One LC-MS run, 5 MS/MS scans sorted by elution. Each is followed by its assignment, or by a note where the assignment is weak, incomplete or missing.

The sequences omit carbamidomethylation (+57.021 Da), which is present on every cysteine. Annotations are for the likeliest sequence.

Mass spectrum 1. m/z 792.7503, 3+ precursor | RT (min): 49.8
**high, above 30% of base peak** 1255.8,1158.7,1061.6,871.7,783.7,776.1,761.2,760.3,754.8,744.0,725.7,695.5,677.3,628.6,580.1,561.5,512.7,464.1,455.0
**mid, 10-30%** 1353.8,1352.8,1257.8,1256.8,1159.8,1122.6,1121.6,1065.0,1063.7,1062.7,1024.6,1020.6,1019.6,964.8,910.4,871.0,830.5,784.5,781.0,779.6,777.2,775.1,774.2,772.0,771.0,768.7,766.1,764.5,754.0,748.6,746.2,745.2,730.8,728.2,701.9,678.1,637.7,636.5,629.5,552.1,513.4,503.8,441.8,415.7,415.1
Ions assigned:
964.8,y9
1061.6,y10
1158.7,y11
580.1,y11++
1255.8,y12
628.6,y12++
1352.8,y13
677.3,y13++
725.7,y14++
774.2,y15++
871.0,y17++
1024.6,b10
1121.6,b11
561.5,b11++
1065.0,b21++
910.4,b9-NH3
415.7,b8++ or b9-H3PO4++
464.1,b9++ or b10-H3PO4++
512.7,b10++ or b11-H3PO4++
830.5,b8 or b17-H2O++
760.3,prec-H3PO4+++
1062.7,y10 M+1
1159.8,y11 M+1
1256.8,y12 M+1
1353.8,y13 M+1
Putative IDs: {"AATS[+79.9663]PKPPPPPPPPPAPPKPETK": 0.80, "AAT[+79.9663]SPKPPPPPPPPPAPPKPETK": 0.10}
The fragments leave the site open.
Protein match: Unconventional myosin-XVIIIa (Myo18a, A0A4Y5WWJ7)
Observed mass: 2375.229 Da

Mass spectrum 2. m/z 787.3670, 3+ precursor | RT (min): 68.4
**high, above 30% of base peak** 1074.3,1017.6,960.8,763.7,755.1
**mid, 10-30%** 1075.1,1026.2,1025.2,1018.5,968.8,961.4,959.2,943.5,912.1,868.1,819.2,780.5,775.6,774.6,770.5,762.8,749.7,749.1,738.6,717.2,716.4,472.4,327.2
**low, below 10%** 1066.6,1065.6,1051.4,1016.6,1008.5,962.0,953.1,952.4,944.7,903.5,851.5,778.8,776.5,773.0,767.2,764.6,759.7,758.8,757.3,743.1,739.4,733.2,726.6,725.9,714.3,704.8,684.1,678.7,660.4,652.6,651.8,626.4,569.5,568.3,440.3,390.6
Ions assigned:
568.3,y5
780.5,y7
943.5,y8
472.4,y8++
868.1,y15++
960.8,y16++
1017.6,y17++
1074.3,y18++
327.2,b3
440.3,b4
626.4,b5
704.8,y12-H2O++
819.2,y15-H3PO4++
912.1,y16-H3PO4++
1008.5,y17-H2O++
1025.2,y18-H3PO4++
660.4,b12-H3PO4++
755.1,prec-H3PO4+++
944.7,y8 M+1
Putative IDs: {"NVIIWGNHS[+79.9663]STQYPDVNHAK": 0.40, "NVIIWGNHSS[+79.9663]TQYPDVNHAK": 0.35, "NVIIWGNHSST[+79.9663]QYPDVNHAK": 0.15}
The fragments leave the site open.
Protein match: Malate dehydrogenase, cytoplasmic (Mdh1, P14152)
Observed mass: 2359.079 Da

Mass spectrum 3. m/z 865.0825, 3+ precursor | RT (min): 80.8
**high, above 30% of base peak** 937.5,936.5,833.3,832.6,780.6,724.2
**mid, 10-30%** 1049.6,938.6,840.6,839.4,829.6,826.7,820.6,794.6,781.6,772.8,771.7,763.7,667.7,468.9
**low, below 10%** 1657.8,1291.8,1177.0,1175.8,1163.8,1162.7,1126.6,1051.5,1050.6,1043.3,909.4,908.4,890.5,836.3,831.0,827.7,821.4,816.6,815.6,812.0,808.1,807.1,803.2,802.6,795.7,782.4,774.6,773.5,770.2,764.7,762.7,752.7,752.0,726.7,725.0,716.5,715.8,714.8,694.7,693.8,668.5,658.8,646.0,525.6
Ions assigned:
936.5,y8
1049.6,y9
1162.7,y10
646.0,y11++
794.6,y14++
802.6,y21+++
716.5,b13++
772.8,b14++
1657.8,b15
829.6,b15++
908.4,b9-H3PO4
667.7,b13-H3PO4++
763.7,b14-H2O++
780.6,b15-H3PO4++
820.6,b15-H2O++
1126.6,b21-H3PO4++
468.9,y8++ or y12+++
724.2,b14-H3PO4++ or y20-H3PO4+++
839.4,b8 or y7
832.6,prec-H3PO4+++
937.5,y8 M+1
1050.6,y9 M+1
1163.8,y10 M+1
Putative IDs: {"TSHQQEAGS[+79.9663]PSLQLLPSIEEHPK": 0.75, "TS[+79.9663]HQQEAGSPSLQLLPSIEEHPK": 0.10, "other": 0.15}
The fragments leave the site open.
Observed mass: 2592.226 Da

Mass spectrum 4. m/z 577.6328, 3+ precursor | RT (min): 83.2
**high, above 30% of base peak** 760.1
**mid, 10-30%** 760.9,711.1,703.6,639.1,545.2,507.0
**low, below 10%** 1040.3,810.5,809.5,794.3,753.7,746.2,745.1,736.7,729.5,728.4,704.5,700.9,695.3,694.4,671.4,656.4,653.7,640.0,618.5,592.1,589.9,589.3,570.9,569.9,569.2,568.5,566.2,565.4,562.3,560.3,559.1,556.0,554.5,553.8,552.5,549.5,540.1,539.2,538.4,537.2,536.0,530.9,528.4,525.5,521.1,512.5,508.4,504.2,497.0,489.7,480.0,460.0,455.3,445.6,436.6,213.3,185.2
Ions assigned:
728.4,y6
489.7,y8++
553.8,y9++
589.3,y10++
639.1,y11++
703.6,y12++
760.1,y13++
507.0,y13+++
809.5,y14++
213.3,b2
455.3,b4
554.5,b5
530.9,b10++
711.1,y13-H3PO4++ or y6-NH3
545.2,prec-H3PO4+++
Putative IDs: {"LVLEVAQHLGES[+79.9663]TVR": 0.80, "LVLEVAQHLGEST[+79.9663]VR": 0.20}
The fragments leave the site open.
Protein match: ATP synthase F(1) complex catalytic subunit beta, mitochondrial (Atp5f1b, P56480)
Observed mass: 1729.877 Da

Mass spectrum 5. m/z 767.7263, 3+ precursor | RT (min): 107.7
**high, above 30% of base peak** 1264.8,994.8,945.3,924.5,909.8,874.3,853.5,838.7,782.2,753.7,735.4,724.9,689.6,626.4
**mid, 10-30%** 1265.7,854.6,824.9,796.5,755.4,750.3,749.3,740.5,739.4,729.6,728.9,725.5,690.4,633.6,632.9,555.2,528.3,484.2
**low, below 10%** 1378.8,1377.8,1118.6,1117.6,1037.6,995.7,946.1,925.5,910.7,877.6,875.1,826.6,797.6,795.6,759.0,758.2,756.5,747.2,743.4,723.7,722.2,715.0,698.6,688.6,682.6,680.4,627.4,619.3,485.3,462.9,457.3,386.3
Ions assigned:
484.2,y4
555.2,y5
626.4,y6
739.4,y7
796.5,y8
853.5,y9
924.5,y10
462.9,y10++
1037.6,y11
1117.6,b10
1264.8,b11
632.9,b11++
1377.8,b12
689.6,b12++
724.9,b13++
753.7,b14++
782.2,b15++
838.7,b16++
874.3,b17++
909.8,b18++
945.3,b19++
994.8,b20++
386.3,y4-H3PO4
457.3,y5-H3PO4
528.3,y6-H3PO4
698.6,y8-H3PO4
755.4,y9-H3PO4
826.6,y10-H3PO4
722.2,y15-H3PO4++
795.6,y16-H3PO4++
743.4,b7-H2O
680.4,b12-H2O++
735.4,prec-H3PO4+++
485.3,y4 M+1
627.4,y6 M+1
756.5,y9-H3PO4 M+1
797.6,y8 M+1
854.6,y9 M+1
925.5,y10 M+1
1118.6,b10 M+1
1265.7,b11 M+1
1378.8,b12 M+1
Putative IDs: {"[+42.0106]-GDQALSFLKDFLAGGIAAAVS[+79.9663]K": 0.95, "GDQALSFLK[+42.0106]DFLAGGIAAAVS[+79.9663]K": 0.05}
The fragments leave the site open.
Modified residues: acetylation on the N-terminus and phosphorylation on S21
Intensity explained: 84%
Backbone bonds with an ion: 11 of 21
Protein match: ADP/ATP translocase 1 (Slc25a4, P48962)
Observed mass: 2300.157 Da

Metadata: Sample species: Mus musculus. Experimental condition: material: heart; extract: phosphopeptide enrichment (Fe-IMAC); method: LTQ Orbitrap Velos, CID ion trap MS/MS. Digest: trypsin. The experiment used CID for fragmentation. Fragment m/z values are accurate only to about 0.5.